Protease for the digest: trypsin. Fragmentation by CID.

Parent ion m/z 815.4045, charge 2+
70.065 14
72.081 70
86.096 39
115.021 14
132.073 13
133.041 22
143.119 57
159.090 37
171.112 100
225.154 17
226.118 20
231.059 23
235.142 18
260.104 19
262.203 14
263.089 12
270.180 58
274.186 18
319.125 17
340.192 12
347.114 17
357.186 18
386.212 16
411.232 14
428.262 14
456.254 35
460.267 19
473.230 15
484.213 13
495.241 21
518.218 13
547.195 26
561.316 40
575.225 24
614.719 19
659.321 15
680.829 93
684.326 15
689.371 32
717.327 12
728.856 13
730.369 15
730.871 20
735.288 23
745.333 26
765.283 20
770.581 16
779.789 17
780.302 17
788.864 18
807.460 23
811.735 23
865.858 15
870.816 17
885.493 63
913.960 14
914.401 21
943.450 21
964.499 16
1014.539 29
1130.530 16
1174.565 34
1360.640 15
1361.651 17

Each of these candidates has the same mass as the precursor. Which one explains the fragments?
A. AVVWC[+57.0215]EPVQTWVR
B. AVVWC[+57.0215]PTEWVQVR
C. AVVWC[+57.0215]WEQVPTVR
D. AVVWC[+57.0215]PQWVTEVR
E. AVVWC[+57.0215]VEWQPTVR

Candidate A. The matched b and y ions number 14 for A, 10 for B, 9 for C, 9 for D and 9 for E.

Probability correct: 0.90
Peak identities: 70.065 [immonium P], 72.081 [immonium V], 133.041 [immonium C(cam)], 143.119 [a2], 159.090 [immonium W], 171.112 [b2], 270.180 [b3], 274.186 [y2], 347.114 [int WC[+57.0215]], 386.212 [y6-NH3++], 428.262 [a4], 456.254 [b4], 460.267 [y3], 561.316 [y4], 575.225 [int VWC[+57.0215]E], 680.829 [y10++], 689.371 [y5], 730.369 [y11++], 730.871 [y11++ isotope], 745.333 [b6], 885.493 [y7], 1014.539 [y8], 1174.565 [y9], 1360.640 [y10], 1361.651 [y10 isotope]